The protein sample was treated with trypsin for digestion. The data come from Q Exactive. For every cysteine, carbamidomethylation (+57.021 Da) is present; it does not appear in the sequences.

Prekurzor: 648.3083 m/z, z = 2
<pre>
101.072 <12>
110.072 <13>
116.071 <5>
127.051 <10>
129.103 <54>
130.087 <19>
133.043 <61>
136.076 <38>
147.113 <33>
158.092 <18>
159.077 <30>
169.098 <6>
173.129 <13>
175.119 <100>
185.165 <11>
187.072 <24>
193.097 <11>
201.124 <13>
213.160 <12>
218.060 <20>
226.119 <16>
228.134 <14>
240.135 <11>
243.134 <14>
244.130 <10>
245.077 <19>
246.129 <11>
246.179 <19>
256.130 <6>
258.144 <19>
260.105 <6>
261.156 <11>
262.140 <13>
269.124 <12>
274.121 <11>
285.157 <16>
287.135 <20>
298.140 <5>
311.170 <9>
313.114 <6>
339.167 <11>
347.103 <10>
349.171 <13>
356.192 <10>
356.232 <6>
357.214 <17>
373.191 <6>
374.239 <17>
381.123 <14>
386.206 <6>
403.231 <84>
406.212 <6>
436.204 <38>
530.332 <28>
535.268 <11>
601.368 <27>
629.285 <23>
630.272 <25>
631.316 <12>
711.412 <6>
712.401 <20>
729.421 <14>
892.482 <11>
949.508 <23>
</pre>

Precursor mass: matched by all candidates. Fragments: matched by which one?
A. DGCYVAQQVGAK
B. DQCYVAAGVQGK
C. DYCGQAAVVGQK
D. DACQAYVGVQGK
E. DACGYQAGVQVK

E
Tally of matched b and y ions: 2 for A, 3 for B, 3 for C, 4 for D and 10 for E.

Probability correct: 0.99
Annotated peaks:
147.11: y1
246.18: y2
374.24: y3
530.33: y5
601.37: y6
729.42: y7
892.48: y8
949.51: y9
187.07: b2
347.10: b3
129.10: y1-H2O
130.09: y1-NH3
356.23: y3-H2O
357.21: y3-NH3
712.40: y7-NH3
159.08: a2
228.13: int. AGV
285.16: int. GVQ
356.19: int. QAGV
381.12: int. CGY
101.07: immonium Q
133.04: immonium C(cam)
136.08: immonium Y